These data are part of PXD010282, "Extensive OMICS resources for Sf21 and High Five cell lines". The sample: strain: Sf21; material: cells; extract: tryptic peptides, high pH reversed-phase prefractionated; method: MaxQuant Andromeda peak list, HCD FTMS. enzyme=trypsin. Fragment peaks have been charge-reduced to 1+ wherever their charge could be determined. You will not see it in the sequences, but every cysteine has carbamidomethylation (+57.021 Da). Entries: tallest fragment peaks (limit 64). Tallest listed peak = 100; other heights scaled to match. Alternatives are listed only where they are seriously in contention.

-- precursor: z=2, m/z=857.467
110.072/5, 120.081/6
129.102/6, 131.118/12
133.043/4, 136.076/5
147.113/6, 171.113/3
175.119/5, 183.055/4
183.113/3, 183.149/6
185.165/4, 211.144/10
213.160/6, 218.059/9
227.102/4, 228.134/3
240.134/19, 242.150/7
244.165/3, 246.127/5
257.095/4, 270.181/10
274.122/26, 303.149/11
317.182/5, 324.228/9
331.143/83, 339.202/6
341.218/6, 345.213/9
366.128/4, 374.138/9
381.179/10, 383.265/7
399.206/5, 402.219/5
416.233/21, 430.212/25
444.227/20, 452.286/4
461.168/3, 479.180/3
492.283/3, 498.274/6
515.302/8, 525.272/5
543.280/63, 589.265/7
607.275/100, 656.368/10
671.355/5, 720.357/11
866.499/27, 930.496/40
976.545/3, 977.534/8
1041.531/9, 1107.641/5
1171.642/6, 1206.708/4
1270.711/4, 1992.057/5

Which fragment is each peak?
147.113,y1
381.179,y3
607.275,y5
720.357,y6
930.496,y8
1171.642,y10
1270.711,y11
274.122,b2
331.143,b3
444.227,b4
129.102,y1-H2O
317.182,y3-CH4SO
543.280,y5-CH4SO
589.265,y5-H2O
866.499,y8-CH4SO
1041.531,y9-NH3
1107.641,y10-CH4SO
1206.708,y11-CH4SO
246.127,a2
303.149,a3
416.233,a4
171.113,int(GI)
183.149,int(PI-CO)
185.165,int(IV-CO)
211.144,int(PI)
213.160,int(IV)
218.059,int(CG)
227.102,int(PE)
242.150,int(LQ)
270.181,int(GIV)
324.228,int(PII)
339.202,int(LQP)
341.218,int(VLQ)
374.138,int(PEM[Oxidation])
383.265,int(GIVL)
430.212,int(CGIV)
452.286,int(LQPI)
461.168,int(PEM[Oxidation]S)
133.043,imm C(cam)

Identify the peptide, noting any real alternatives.
ICGIVLQPIIPEM[Oxidation]SK (very high, 99%)

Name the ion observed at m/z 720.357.
The identity of the m/z 720.357 peak is y6: the last 6 residues (IPEMSK), charge 1+.

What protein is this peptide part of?
Methionine--tRNA ligase, mitochondrial (LOC118270554, A0A9R0D6L7, Spodoptera frugiperda), residues 483 to 497; it is shared, with other genes numbering 1.

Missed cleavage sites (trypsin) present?
Missed sites: 0.

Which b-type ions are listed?
b2, b3 and b4.